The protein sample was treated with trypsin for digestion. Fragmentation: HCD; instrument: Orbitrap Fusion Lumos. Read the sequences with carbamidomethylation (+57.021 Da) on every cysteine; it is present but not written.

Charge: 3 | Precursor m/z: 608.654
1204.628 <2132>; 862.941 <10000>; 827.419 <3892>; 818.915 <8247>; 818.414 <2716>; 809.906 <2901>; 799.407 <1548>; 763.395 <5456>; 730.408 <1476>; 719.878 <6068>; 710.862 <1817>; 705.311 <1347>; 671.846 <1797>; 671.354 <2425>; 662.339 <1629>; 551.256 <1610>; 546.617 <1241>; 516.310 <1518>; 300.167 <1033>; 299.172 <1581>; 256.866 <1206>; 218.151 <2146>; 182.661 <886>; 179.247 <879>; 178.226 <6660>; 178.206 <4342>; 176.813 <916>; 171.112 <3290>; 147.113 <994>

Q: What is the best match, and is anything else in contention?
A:
1. VAQSPHTK[+114.0429]MDVANLAK (0.99)

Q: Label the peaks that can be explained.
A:
  147.113 y1
  171.112 b2
  218.151 y2
  299.172 b3
  516.310 y5
  662.339 y11-H2O^2+
  671.354 y11^2+
  710.862 y12-H2O^2+
  719.878 y12^2+
  730.408 y7
  763.395 y13^2+
  818.414 y14-H2O^2+
  818.915 y14-NH3^2+
  827.419 y14^2+
  862.941 y15^2+
  1204.628 y10

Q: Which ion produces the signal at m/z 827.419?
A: The m/z 827.419 peak is y14^2+, meaning the last 14 residues (QSPHTKMDVANLAK), charge 2+.